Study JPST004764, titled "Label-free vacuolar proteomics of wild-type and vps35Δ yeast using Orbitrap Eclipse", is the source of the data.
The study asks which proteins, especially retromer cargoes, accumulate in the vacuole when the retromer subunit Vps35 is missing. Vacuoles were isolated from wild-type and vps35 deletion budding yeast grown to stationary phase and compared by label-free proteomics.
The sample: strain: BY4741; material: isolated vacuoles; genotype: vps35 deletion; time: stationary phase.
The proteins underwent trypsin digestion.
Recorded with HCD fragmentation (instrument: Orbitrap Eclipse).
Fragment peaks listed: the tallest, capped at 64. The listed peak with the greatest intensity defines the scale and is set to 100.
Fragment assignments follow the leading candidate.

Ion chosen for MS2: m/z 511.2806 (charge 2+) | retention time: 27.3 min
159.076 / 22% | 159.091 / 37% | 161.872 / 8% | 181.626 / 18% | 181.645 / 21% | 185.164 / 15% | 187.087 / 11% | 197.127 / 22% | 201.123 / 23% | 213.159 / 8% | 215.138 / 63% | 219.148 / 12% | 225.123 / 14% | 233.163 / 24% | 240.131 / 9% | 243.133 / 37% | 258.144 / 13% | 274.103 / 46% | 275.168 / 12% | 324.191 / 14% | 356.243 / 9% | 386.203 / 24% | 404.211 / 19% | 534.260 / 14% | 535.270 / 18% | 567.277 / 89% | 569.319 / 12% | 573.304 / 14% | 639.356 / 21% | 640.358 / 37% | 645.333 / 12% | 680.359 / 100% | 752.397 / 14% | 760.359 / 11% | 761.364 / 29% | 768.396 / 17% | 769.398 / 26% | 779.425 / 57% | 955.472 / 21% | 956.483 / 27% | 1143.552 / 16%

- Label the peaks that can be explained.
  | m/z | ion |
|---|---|
| 275.17 | y2 |
| 404.21 | y3 |
| 567.28 | y4 |
| 680.36 | y5 |
| 779.43 | y6 |
| 243.13 | b2 |
| 258.14 | y2-NH3 |
| 386.20 | y3-H2O |
| 225.12 | b2-H2O |
| 324.19 | b3-H2O |
| 215.14 | a2 |
| 185.16 | internal LV-CO |
| 213.16 | internal LV |

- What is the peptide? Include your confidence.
  ELVLYEQK (99%)